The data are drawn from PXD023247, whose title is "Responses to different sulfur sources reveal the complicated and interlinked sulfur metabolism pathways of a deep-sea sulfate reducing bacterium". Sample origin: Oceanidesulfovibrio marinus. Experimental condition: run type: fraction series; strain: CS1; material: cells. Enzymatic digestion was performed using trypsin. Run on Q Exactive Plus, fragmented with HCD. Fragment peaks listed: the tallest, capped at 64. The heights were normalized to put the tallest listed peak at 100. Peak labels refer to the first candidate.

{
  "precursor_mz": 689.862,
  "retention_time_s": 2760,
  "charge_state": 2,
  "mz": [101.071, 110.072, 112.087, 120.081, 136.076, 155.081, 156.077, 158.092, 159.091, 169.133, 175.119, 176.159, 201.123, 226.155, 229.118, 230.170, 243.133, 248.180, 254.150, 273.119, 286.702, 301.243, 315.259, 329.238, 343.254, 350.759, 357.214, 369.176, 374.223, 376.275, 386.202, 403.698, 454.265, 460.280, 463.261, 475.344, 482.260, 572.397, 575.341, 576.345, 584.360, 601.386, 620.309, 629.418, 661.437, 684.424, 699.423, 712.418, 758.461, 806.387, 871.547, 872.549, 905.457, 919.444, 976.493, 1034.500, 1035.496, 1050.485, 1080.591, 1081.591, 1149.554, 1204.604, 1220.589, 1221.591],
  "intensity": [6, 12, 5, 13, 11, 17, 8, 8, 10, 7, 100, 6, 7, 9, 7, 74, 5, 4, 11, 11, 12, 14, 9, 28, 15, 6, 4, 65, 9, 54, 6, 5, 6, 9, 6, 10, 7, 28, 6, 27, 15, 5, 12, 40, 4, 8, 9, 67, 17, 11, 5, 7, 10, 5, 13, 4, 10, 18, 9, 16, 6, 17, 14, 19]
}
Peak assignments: 175.119 [y1+], 919.444 [y7+], 1050.485 [y8+], 329.238 [b1+], 460.280 [b2+], 620.309 [b3+], 806.387 [b4+], 905.457 [b5+], 976.493 [b6+], 1204.604 [b8+], 158.092 [y1-NH3+], 273.119 [y2-NH3+], 386.202 [y3-NH3+], 301.243 [a1+], 112.087 [R-NH3 immonium], 159.091 [W immonium], 230.170 [cleaved tag]
Candidate sequences:
#1 [TMT6plex]-VMC[Carbamidomethyl]WVALDR, very high, 99%
Mods: a TMT 6/10/11-plex tag on the N-terminus and carbamidomethylation on C3
Calculated monoisotopic mass: 1377.7100 Da
Share of listed intensity explained: 35%
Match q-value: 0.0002
Precursor neutral mass: 1377.709 Da
Residues whose order the peaks leave open: L7-D8